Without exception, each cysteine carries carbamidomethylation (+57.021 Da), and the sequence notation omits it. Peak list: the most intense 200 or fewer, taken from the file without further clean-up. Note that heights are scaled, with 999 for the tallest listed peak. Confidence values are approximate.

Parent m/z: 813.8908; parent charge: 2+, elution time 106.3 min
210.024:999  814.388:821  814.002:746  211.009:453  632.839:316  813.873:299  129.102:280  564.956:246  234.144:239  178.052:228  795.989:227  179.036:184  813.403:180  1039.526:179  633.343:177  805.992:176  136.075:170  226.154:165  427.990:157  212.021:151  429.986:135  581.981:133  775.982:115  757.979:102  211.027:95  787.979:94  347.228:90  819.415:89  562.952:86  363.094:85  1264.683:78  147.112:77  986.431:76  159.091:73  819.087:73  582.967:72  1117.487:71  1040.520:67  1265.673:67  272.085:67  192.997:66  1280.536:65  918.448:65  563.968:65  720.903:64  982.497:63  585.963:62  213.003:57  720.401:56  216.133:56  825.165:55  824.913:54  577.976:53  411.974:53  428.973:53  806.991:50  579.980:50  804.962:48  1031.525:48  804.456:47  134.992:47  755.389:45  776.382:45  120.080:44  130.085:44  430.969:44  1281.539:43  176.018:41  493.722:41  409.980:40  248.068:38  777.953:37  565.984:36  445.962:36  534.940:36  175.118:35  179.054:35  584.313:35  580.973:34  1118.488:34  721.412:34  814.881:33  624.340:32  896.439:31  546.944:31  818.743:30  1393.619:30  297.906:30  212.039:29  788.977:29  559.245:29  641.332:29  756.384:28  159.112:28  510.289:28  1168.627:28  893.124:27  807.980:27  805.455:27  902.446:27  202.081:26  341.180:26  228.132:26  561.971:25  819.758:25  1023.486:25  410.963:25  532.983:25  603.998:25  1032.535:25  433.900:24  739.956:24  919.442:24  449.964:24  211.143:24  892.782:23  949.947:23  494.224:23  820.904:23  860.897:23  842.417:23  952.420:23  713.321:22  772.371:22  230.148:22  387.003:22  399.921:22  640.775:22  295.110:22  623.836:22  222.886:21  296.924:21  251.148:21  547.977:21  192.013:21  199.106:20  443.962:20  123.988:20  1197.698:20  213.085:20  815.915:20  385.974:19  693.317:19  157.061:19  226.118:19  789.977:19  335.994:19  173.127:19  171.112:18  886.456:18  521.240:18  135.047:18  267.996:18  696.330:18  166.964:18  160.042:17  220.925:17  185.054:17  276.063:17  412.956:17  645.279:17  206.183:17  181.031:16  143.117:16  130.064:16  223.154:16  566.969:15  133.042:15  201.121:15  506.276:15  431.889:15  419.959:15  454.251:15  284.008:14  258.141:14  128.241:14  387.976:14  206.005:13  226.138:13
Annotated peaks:
* 632.839 = y11²⁺
* 129.102 = y1-H2O
* 234.144 = y2
* 1039.526 = y9
* 633.343 = y11²⁺ 13C
* 136.075 = Imm-Y
* 347.228 = y3
* 363.094 = b3
* 1264.683 = y11
* 147.112 = y1
* 986.431 = b9
* 1117.487 = b10
* 1280.536 = b11
* 982.497 = y8
* 216.133 = y2-H2O
* 130.085 = y1-NH3
* 1281.539 = b11 13C
* 493.722 = b9²⁺
* 248.068 = b2
* 584.313 = y10²⁺
* 1118.488 = b10 13C
* 624.340 = y11-H2O²⁺ 13C
* 1393.619 = b12
* 559.245 = b10²⁺
* 641.332 = y5
* 510.289 = y4
* 341.180 = int(DPK)
* 494.224 = b9²⁺ 13C
* 772.371 = y6
* 640.775 = b11²⁺
* 623.836 = y11-H2O²⁺
* 133.042 = Imm-C(cam)
Match: SCDPKGPLMMYISK (confident, 99%)
PTMs: only the fixed ones
Elemental formula: C70H115N17O21S3
Cleavages seen: 11 of 13
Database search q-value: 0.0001
Observed mass: 1625.767 Da

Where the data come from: The study covers Homo sapiens and Mus musculus. The proteins underwent trypsin digestion. Instrument | Q Exactive.